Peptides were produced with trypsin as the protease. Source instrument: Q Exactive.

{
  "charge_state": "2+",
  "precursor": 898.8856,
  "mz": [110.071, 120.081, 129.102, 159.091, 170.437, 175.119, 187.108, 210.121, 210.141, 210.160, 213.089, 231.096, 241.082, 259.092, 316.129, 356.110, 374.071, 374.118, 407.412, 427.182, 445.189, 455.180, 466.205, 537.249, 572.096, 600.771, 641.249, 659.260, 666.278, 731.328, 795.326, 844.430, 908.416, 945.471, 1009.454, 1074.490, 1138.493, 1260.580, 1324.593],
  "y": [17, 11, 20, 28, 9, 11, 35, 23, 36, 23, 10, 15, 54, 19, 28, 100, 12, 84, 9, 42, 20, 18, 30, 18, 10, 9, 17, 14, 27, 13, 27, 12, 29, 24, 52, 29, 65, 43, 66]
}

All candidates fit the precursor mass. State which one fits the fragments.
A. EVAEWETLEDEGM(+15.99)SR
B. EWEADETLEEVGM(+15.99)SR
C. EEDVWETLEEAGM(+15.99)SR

The answer is C. Matching b and y ions: 2 for A, 3 for B and 12 for C.

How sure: 0.99
Identified fragments: {"imm. W": 159.091, "y1": 175.119, "a2": 231.096, "b2-H2O": 241.082, "b2": 259.092, "internal WE": 316.129, "b3-H2O": 356.110, "b3": 374.118, "b4-H2O": 455.180, "y4": 466.205, "y5": 537.249, "b5-H2O": 641.249, "b5": 659.260, "y6": 666.278, "y7-CH4SO": 731.328, "y7": 795.326, "y8": 908.416, "y9": 1009.454, "y10": 1138.493, "y11-CH4SO": 1260.580, "y11": 1324.593}